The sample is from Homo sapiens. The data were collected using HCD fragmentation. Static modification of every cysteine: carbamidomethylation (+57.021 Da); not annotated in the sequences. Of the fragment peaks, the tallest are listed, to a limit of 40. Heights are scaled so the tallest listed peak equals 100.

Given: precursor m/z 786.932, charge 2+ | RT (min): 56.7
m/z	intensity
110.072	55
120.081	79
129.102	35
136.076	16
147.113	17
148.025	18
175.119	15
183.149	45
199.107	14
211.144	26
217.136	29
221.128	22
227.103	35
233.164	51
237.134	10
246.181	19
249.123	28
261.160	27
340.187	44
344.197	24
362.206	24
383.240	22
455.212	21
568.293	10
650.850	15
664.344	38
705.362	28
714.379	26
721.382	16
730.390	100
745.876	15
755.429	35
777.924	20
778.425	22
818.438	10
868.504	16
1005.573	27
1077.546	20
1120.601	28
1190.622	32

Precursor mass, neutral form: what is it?
Multiplying (m/z − 1.00728) by 2 gives a neutral mass of 1571.849 Da.

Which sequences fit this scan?
#1 LPEIDHIMQLHVK (very strong, 99%)

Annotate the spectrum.
147.113 y1
246.181 y2
383.240 y3
755.429 y6
868.504 y7
1005.573 y8
1120.601 y9
730.390 y12 2+
211.144 b2
340.187 b3
568.293 b5
705.362 b6
818.438 b7
1077.546 b9
1190.622 b10
664.344 b11 2+
129.102 y1-H2O
721.382 y12-H2O 2+
183.149 a2
777.924 precursor-H2O 2+
778.425 precursor-NH3 2+
199.107 int. PE-CO
227.103 int. PE
237.134 int. HV
455.212 int. PEID
110.072 Imm-H

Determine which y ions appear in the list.
y1, y2, y3, y6, y7, y8, y9 and y12.